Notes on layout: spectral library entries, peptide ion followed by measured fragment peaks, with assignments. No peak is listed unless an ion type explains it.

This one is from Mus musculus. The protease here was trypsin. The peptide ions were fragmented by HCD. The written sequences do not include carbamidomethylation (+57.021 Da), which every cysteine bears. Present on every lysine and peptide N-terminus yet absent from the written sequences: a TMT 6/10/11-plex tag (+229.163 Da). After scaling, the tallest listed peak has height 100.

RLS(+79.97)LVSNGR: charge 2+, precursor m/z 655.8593
112.087[5] immonium R-17,158.092[2] y1-17,175.119[8] y1,230.170[17] whole tag,232.140[1] y2,386.271[7] b1
433.214[1] y4,532.283[2] y5,568.379[2] b3-98,606.872[100] p-98(2+),645.367[2] y6,714.386[5] y7-98
827.470[7] y8-98
Assignment confidence: confident

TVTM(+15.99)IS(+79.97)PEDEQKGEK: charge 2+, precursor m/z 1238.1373
230.170[100] whole tag,303.223[7] a1,331.218[31] b1,376.276[28] y1,402.290[15] a2,430.286[33] b2
487.307[5] y2-18,531.333[27] b3,562.342[7] y3,614.370[20] b4-64,678.370[18] b4,727.455[15] b5-64
791.451[5] b5,860.477[23] b6-98,919.591[8] y4,1047.653[6] y5,1158.679[13] y6-18,1176.697[26] y6
1517.824[32] y9,1518.821[45] y9 M+1
Assignment confidence: confident